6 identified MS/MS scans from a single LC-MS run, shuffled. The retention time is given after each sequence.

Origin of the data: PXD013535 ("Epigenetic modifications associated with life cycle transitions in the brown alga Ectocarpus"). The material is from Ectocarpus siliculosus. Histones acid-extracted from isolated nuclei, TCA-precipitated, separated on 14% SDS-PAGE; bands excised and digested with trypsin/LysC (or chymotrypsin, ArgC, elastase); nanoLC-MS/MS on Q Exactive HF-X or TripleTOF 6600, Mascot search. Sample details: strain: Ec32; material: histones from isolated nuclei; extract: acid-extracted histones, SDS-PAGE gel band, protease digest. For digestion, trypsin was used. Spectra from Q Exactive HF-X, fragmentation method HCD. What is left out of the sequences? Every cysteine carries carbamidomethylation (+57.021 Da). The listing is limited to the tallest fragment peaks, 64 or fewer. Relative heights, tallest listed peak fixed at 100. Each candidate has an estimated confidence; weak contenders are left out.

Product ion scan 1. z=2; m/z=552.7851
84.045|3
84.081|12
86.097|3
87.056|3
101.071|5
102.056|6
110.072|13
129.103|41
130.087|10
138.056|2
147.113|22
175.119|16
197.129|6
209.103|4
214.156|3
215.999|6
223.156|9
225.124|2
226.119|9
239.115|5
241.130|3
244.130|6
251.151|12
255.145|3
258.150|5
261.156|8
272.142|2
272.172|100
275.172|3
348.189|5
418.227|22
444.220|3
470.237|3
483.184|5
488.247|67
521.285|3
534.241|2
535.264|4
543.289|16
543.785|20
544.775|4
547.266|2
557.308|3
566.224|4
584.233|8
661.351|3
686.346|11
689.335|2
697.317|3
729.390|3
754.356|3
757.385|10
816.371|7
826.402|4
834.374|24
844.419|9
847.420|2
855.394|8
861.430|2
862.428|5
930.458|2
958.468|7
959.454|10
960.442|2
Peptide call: TRGEIEASNK [confident, 99%]
Identified fragments:
147.113	y1
261.156	y2
348.189	y3
661.351	y6
847.420	y8
444.220	b4
557.308	b5
686.346	b6
757.385	b7
844.419	b8
958.468	b9
129.103	y1-H2O
130.087	y1-NH3
244.130	y2-NH3
241.130	b2-NH3
826.402	b8-H2O
729.390	a7
543.785	precursor-H2O 2+
84.045	immonium E-H2O
84.081	immonium K-NH3
86.097	immonium L/I
87.056	immonium N
102.056	immonium E
RT: 17.4 min

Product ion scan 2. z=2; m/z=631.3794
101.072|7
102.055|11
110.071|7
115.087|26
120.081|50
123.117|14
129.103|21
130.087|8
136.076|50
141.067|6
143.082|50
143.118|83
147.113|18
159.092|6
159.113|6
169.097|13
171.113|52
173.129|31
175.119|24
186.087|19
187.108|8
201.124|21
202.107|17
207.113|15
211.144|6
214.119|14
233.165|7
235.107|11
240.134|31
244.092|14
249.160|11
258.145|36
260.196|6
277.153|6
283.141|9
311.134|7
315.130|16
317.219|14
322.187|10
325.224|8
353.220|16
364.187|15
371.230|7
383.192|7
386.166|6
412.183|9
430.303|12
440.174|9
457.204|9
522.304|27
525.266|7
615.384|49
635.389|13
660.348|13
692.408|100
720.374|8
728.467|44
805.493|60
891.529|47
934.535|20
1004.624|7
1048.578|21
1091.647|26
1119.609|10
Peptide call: AVSLYIGQLGLK [confident, 99%]
Identified fragments:
147.113	y1
260.196	y2
317.219	y3
430.303	y4
615.384	y6
728.467	y7
891.529	y8
1091.647	y10
171.113	b2
258.145	b3
371.230	b4
129.103	y1-H2O
130.087	y1-NH3
240.134	b3-H2O
353.220	b4-H2O
143.118	a2
364.187	int(SLY)
101.072	immonium Q
136.076	immonium Y
RT: 73.2 min

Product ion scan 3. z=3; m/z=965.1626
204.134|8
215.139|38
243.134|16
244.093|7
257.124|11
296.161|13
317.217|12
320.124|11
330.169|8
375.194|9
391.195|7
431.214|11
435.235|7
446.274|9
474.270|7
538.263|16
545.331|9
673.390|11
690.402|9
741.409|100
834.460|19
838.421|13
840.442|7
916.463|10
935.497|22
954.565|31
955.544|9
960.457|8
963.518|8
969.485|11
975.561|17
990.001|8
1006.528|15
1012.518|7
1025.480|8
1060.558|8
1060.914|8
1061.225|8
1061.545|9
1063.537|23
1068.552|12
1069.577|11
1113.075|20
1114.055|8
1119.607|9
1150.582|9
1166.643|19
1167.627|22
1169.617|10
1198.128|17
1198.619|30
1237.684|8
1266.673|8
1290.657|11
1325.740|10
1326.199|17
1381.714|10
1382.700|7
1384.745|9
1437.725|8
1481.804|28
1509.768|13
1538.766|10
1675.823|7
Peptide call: EIAGQGLVFFGVHGEDAPDPALAADVIGK [confident, 99%]
Identified fragments:
204.134	y2
317.217	y3
673.390	y7
954.565	y10
1069.577	y11
1166.643	y12
1237.684	y13
1538.766	y16
1675.823	y17
838.421	y17 2+
916.463	y19 2+
990.001	y20 2+
1063.537	y21 2+
1113.075	y22 2+
1169.617	y23 2+
1198.128	y24 2+
1290.657	y26 2+
1326.199	y27 2+
1382.700	y28 2+
243.134	b2
296.161	b3-H2O
538.263	b6-H2O
215.139	a2
257.124	int(AGQ)
RT: 89.9 min

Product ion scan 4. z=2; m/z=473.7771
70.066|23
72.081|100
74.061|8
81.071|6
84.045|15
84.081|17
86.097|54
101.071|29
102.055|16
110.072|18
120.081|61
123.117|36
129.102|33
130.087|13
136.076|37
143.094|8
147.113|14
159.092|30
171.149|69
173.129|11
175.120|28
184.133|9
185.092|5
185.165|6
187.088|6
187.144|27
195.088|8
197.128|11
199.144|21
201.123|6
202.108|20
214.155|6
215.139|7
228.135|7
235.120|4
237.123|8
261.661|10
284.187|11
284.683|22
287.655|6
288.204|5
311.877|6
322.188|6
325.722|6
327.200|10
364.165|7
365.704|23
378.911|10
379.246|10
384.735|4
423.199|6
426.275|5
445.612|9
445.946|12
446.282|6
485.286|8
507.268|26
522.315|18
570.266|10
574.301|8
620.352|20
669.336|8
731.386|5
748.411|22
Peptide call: VVQIGQFR [confident, 98%]
Identified fragments:
175.120	y1
322.188	y2
507.268	y4
620.352	y5
748.411	y6
199.144	b2
327.200	b3
731.386	y6-NH3
171.149	a2
72.081	immonium V
84.045	immonium Q-NH3
86.097	immonium L/I
101.071	immonium Q
120.081	immonium F
Apparently also in the isolation window: HGVEFVVEPHLR (3+), giving b2 195.088, y2 288.204, b4 423.199, y4 522.315, b5 570.266, b6 669.336
RT: 45.8 min

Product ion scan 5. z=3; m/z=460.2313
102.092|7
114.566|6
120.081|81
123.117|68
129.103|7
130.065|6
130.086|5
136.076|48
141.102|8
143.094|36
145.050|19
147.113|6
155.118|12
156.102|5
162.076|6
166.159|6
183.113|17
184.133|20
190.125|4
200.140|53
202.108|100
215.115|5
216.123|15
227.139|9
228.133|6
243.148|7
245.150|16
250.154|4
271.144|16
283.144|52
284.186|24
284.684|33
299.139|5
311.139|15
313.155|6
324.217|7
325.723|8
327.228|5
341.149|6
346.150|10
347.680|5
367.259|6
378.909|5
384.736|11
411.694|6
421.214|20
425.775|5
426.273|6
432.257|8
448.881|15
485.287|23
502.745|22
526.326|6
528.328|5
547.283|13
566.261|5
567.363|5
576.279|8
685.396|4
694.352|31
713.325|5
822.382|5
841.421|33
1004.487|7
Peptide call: NLFYFFDREK [confident, 99%]
Identified fragments:
147.113	y1
432.257	y3
547.283	y4
694.352	y5
347.680	y5 2+
841.421	y6
421.214	y6 2+
1004.487	y7
502.745	y7 2+
576.279	y8 2+
228.133	b2
129.103	y1-H2O
130.086	y1-NH3
200.140	a2
120.081	immonium F
136.076	immonium Y
RT: 68.7 min

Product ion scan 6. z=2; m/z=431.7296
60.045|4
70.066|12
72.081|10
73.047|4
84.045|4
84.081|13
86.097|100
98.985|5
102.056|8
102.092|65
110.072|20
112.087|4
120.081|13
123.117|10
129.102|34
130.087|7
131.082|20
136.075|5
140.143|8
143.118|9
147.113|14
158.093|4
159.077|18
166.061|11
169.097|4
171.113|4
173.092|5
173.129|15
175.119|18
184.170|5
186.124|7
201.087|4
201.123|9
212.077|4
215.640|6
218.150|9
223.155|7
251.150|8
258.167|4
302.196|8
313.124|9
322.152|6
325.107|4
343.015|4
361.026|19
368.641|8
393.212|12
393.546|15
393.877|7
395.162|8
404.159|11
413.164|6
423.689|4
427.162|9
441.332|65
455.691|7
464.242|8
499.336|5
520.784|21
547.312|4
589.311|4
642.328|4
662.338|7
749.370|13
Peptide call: ISDETVAK [confident, 99%]
Identified fragments:
147.113	y1
218.150	y2
547.312	y5
662.338	y6
749.370	y7
201.123	b2
129.102	y1-H2O
130.087	y1-NH3
173.129	a2
60.045	immonium S
72.081	immonium V
84.045	immonium E-H2O
84.081	immonium K-NH3
86.097	immonium L/I
102.056	immonium E
RT: 22.5 min